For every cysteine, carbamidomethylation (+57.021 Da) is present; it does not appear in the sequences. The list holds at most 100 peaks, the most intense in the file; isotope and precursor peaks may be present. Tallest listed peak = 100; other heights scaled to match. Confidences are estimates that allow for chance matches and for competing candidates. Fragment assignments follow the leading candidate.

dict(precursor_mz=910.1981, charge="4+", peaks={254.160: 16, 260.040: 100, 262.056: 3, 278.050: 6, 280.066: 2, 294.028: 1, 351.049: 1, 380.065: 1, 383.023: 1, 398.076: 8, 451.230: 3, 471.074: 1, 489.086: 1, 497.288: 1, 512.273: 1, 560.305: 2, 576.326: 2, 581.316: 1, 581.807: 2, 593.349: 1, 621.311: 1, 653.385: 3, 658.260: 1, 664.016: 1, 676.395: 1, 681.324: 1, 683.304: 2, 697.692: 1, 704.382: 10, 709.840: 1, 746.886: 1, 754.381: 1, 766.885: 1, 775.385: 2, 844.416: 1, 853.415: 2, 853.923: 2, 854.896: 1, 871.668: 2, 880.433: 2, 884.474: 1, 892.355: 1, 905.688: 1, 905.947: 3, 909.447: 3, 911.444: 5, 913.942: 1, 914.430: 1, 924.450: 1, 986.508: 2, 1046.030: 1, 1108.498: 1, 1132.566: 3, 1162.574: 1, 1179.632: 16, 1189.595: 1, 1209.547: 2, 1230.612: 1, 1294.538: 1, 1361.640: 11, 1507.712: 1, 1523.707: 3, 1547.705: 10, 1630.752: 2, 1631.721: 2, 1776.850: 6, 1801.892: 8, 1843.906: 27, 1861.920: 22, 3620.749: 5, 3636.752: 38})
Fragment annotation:
- 653.385: y5
- 1179.632: y10
- 746.886: y13^2
- 775.385: y14^2
- 1861.920: y17
- 621.311: y17^3
- 664.016: y18^3
- 1046.030: y19^2
- 697.692: y19^3
- 254.160: b2
- 576.326: b5
- 704.382: b6
- 1132.566: b10
- 1189.595: b11
- 1361.640: b13
- 681.324: b13^2
- 709.840: b14^2
- 1547.705: b15
- 1776.850: b17
- 581.316: y10-H2O^2
- 581.807: y10-NH3^2
- 766.885: y14-NH3^2
- 1843.906: y17-H2O
- 884.474: b8-H2O
- 986.508: b9-NH3
- 1630.752: b16-H2O
- 1631.721: b16-NH3
- 905.688: precursor-H2O^4
- 905.947: precursor-NH3^4
- 451.230: internal-PPQQ
Candidate: PRPPQQPTTEGGDGETKPSQGPTDGSRPEPQRPR (confidence 90%)
Chemical formula: C150H241N51O55
Share of listed intensity explained: 41%
Backbone bonds with an ion: 14 of 33
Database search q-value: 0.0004
Species: Mus musculus
Precursor neutral mass: 3636.763 Da

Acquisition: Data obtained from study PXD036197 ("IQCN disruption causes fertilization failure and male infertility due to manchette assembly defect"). The biological material was derived from Mus musculus. Sample details: strain: C57BL/6J; material: testis; time: 8 weeks of age; extract: calmodulin immunoprecipitation eluate. Proteolytic enzyme: trypsin. Spectra were acquired on Q Exactive HF. Fragment peaks have been charge-reduced to 1+ wherever their charge could be determined.